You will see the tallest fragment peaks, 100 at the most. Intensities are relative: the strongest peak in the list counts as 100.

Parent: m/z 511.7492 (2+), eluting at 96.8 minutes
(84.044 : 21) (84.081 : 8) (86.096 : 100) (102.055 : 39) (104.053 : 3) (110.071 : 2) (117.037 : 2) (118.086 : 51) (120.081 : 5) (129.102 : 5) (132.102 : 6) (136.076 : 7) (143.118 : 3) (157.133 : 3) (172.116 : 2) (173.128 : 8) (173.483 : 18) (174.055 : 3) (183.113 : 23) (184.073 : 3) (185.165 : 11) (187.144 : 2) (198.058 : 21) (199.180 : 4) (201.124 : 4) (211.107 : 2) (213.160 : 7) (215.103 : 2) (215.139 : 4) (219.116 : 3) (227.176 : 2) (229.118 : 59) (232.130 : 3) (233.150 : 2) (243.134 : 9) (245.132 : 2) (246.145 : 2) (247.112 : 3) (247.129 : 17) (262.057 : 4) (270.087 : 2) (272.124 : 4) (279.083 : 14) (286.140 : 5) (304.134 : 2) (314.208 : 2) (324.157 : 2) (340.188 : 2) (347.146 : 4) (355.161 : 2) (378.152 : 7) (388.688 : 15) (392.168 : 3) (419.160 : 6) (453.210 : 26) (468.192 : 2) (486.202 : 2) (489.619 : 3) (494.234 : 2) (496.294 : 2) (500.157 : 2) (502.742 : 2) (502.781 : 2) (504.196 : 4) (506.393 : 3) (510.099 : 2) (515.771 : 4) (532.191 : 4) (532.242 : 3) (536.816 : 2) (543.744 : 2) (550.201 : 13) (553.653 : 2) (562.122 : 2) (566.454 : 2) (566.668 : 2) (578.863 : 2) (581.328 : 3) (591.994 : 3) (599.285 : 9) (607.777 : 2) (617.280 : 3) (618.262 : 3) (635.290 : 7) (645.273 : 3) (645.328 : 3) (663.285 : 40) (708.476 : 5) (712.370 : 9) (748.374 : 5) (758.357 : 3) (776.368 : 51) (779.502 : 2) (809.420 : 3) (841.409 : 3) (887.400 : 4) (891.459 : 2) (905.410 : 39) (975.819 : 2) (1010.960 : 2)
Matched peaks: y1 118.086, y2 247.129, b2 279.083, b3 378.152, b5 550.201, b6 663.285, b7 776.368, b8 905.410, y2-H2O 229.118, b5-CH4SO 486.202, b5-H2O 532.191, b6-CH4SO 599.285, b6-H2O 645.273, b7-CH4SO 712.370, b7-H2O 758.357, b8-CH4SO 841.409, b8-H2O 887.400, a6 635.290, a7 748.374, prec-H2O++ 502.742, internal LL-CO 199.180, internal LE-CO 215.139, internal M[Oxidation]V-CO 219.116, internal LL 227.176, internal LE 243.134, internal M[Oxidation]V 247.112, internal VGD 272.124, internal GDL 286.140, internal M[Oxidation]VG 304.134, internal M[Oxidation]VGD 419.160, imm. E-H2O 84.044, imm. L/I 86.096, imm. E 102.055, imm. M 104.053
Possible identities:
1. MM[Oxidation]VGDLLEV - possible, 55%
2. M[Oxidation]MVGDLLEV - possible, 40%
The peaks do not settle the modification site.
Source protein: Lysine-specific demethylase 5A (KDM5A, P29375) | Protein's organism: Homo sapiens

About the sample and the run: Source organism: Homo sapiens. Sample details: run type: fraction series; strain: SK-N-MC expressing HLA-A*02:01; material: cells; health: Ewing sarcoma; treatment: interferon gamma; dose: 100 IU/mL; time: 24 h; extract: HLA class I peptides (bb7.2 immunoprecipitation); fraction: 4. Which protease was used? None; the peptides were measured undigested. The spectra come from Orbitrap Fusion, and fragmentation was by HCD.